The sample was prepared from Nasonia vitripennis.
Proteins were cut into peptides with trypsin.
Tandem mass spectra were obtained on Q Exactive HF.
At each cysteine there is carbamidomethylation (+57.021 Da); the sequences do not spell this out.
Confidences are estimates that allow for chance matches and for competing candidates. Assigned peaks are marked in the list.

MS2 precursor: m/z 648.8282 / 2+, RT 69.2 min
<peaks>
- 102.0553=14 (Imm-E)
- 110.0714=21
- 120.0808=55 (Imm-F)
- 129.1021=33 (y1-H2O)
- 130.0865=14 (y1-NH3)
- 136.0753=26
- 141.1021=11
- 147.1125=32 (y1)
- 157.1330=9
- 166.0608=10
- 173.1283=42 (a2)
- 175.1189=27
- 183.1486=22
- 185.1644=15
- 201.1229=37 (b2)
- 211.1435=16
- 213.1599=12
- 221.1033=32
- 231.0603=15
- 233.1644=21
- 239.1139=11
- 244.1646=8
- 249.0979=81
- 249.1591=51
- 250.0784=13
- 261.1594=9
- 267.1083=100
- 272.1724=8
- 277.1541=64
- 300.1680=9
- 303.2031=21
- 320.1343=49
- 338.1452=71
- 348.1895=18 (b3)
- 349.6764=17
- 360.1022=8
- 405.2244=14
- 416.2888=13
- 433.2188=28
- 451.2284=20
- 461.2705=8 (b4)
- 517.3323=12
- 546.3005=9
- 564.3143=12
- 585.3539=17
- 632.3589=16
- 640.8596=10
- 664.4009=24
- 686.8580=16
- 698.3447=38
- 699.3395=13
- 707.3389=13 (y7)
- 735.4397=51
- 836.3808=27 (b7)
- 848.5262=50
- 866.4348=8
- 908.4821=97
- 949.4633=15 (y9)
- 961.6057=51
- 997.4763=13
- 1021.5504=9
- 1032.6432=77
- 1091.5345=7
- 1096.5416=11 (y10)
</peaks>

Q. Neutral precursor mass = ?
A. 1295.642 Da, found by subtracting 1.00728 from the m/z and multiplying the difference by 2.

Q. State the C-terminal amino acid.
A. Lysine, K.

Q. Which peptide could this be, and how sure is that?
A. {"SLFLEMDATAAK": "99%"}

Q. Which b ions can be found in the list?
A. b2, b3, b4 and b7.